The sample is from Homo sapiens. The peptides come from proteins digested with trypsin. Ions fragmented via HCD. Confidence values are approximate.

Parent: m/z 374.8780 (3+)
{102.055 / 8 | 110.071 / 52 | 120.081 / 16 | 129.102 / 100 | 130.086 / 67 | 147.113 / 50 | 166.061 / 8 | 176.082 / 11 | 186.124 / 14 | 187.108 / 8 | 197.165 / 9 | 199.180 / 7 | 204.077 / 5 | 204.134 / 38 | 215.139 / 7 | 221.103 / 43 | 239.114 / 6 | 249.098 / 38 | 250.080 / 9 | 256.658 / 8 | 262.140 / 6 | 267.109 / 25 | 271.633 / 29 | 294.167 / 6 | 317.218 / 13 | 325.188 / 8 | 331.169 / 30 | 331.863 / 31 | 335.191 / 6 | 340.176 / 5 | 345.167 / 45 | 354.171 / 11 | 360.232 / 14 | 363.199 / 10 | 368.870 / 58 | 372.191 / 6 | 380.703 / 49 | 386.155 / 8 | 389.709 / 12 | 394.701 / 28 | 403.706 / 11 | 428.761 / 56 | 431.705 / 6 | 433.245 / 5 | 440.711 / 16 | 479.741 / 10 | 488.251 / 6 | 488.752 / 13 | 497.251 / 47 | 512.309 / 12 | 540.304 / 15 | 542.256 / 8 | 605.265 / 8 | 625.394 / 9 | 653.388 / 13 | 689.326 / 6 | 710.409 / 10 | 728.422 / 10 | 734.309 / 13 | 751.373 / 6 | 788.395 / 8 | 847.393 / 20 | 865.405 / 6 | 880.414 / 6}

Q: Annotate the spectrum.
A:
  147.113 y1
  204.134 y2
  317.218 y3
  360.232 y6²⁺
  428.761 y7²⁺
  331.863 y8³⁺
  267.109 b2
  354.171 b5²⁺
  403.706 b6²⁺
  129.102 y1-H2O
  130.086 y1-NH3
  186.124 y2-H2O
  187.108 y2-NH3
  249.098 b2-H2O
  386.155 b3-H2O
  542.256 b4-H2O
  271.633 b4-H2O²⁺
  689.326 b5-H2O
  345.167 b5-H2O²⁺
  788.395 b6-H2O
  394.701 b6-H2O²⁺
  102.055 a1
  239.114 a2
  368.870 p-H2O³⁺
  294.167 internal-HR
  540.304 internal-HRFV
  110.071 imm(H)
  120.081 imm(F)

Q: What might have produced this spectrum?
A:
1. EHHRFVIGK	99%